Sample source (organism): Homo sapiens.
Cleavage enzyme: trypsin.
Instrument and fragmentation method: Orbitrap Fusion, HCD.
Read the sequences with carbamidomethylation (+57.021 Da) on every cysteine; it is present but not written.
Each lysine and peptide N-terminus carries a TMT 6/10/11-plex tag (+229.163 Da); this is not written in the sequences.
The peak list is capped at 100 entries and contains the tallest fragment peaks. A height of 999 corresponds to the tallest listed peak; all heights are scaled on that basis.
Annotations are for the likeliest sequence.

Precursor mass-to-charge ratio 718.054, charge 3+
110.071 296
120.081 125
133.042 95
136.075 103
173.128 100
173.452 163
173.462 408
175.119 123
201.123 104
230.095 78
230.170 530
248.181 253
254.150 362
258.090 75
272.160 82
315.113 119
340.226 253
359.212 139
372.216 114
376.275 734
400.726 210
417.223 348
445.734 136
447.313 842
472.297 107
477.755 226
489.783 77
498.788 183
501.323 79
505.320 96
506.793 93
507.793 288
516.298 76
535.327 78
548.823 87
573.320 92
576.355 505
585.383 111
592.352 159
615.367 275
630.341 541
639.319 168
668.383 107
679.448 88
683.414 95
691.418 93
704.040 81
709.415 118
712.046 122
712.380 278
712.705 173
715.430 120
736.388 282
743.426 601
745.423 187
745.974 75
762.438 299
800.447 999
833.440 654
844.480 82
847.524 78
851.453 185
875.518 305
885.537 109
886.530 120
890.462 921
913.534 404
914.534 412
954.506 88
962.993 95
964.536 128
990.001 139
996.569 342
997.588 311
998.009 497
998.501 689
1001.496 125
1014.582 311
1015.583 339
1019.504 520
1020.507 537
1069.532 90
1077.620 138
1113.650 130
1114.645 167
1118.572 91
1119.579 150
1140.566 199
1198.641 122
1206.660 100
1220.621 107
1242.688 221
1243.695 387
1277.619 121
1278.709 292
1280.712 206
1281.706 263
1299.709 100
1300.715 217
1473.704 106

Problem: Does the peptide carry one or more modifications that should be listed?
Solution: No.

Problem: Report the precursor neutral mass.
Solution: 2151.140 Da, which is the difference m/z − 1.00728 multiplied by 3.

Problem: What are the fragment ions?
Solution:
y1 175.12
y3 679.45
y3^2 340.23
y5 954.51
y5^2 477.76
y6 1069.53
y7 1140.57
y8 1277.62
y8^2 639.32
b3 501.32
b4 615.37
b5 762.44
b6 875.52
b7^2 506.79
b9 1198.64
b11 1473.70
a6 847.52
precursor-18^3 712.05
precursor-17^3 712.38
Imm-H 110.07
Imm-F 120.08
Imm-C(cam) 133.04
whole tag 230.17

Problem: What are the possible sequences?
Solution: GTINFLHADCDKFR [99%]
Further peaks fit a co-eluting peptide: ELLCVSEK [z=2] - y1 376.28, b2 472.30, y2 505.32, b3 585.38, y3 592.35, y4 691.42, b5 844.48, y5 851.45, y6 964.54, y7 1077.62